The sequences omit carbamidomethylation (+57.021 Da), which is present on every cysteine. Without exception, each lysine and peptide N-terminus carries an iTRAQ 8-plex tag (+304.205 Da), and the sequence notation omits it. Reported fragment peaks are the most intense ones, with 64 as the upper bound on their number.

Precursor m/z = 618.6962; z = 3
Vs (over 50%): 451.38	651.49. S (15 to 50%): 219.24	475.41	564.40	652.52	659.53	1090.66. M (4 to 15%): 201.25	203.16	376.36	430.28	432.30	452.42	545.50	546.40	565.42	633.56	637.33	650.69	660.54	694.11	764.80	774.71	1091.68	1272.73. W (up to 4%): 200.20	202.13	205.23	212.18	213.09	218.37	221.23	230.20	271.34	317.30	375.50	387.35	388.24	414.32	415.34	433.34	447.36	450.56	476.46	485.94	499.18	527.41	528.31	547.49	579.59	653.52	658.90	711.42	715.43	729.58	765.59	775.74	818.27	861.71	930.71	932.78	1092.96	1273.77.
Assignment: AVALDSDNISLK
Assignment confidence: almost certain, 99%
Modified residues: only the fixed ones
Precursor error: -2.8 ppm
Share of listed intensity explained: 68%
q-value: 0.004
Measured neutral mass: 1853.067 Da
Order not fixed by the main ion series: S6-N8
Peaks accounted for:
- 376.36: b1
- 447.36: a2
- 451.38: y1
- 452.42: y1 M+1
- 475.41: b2
- 476.46: b2 M+1
- 546.40: b3
- 564.40: y2
- 565.42: y2 M+1
- 633.56: y3-18
- 651.49: y3
- 652.52: y3 M+1
- 659.53: b4
- 660.54: b4 M+1
- 774.71: b5
- 775.74: b5 M+1
- 1090.66: b8
- 1091.68: b8 M+1
- 1272.73: b10-18

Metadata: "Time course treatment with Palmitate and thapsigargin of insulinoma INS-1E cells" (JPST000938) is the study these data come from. The sample under study is from Rattus rattus. Sample conditions: material: INS-1E insulinoma cells; strain: INS-1E. For digestion, trypsin was used. Instrument: LTQ Orbitrap Velos; fragmentation: CID. Expect fragment mass errors of up to 0.5 m/z.